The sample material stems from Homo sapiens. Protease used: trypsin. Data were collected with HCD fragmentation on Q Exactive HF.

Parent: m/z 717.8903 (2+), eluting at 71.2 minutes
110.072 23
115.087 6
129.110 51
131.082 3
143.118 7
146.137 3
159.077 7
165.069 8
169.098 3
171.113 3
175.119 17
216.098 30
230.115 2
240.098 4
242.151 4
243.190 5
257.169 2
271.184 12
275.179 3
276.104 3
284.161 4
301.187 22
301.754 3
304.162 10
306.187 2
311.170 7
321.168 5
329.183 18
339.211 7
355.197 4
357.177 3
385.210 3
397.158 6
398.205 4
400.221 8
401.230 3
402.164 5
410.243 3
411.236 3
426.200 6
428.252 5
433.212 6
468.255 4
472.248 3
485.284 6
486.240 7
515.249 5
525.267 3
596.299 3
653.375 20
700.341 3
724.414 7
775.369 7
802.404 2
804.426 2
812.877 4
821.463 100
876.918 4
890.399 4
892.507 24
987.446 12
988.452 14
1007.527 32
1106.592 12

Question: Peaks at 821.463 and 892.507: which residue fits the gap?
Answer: With a residue mass of 71.037, alanine (A) matches the gap of 71.044.

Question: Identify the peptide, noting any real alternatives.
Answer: SAGLVDAPAPAPAAAR
Estimated confidence: confident, 99%

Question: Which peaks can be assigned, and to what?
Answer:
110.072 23 unassigned
115.087 6 unassigned
129.110 51 unassigned
131.082 3 a2
143.118 7 internal GL-CO
146.137 3 unassigned
159.077 7 b2
165.069 8 unassigned
169.098 3 internal AP
171.113 3 internal GL
175.119 17 y1
216.098 30 b3
230.115 2 unassigned
240.098 4 unassigned
242.151 4 internal AGL
243.190 5 unassigned
257.169 2 unassigned
271.184 12 unassigned
275.179 3 unassigned
276.104 3 unassigned
284.161 4 unassigned
301.187 22 a4
301.754 3 unassigned
304.162 10 unassigned
306.187 2 unassigned
311.170 7 b4-H2O
321.168 5 unassigned
329.183 18 b4
339.211 7 unassigned
355.197 4 unassigned
357.177 3 unassigned
385.210 3 internal GLVD
397.158 6 unassigned
398.205 4 unassigned
400.221 8 unassigned
401.230 3 unassigned
402.164 5 unassigned
410.243 3 b5-H2O
411.236 3 y9^2
426.200 6 unassigned
428.252 5 b5
433.212 6 unassigned
468.255 4 y5-NH3
472.248 3 unassigned
485.284 6 y5
486.240 7 unassigned
515.249 5 unassigned
525.267 3 b6-H2O
596.299 3 b7-H2O
653.375 20 y7
700.341 3 unassigned
724.414 7 y8
775.369 7 unassigned
802.404 2 unassigned
804.426 2 unassigned
812.877 4 unassigned
821.463 100 y9
876.918 4 unassigned
890.399 4 unassigned
892.507 24 y10
987.446 12 unassigned
988.452 14 unassigned
1007.527 32 y11
1106.592 12 y12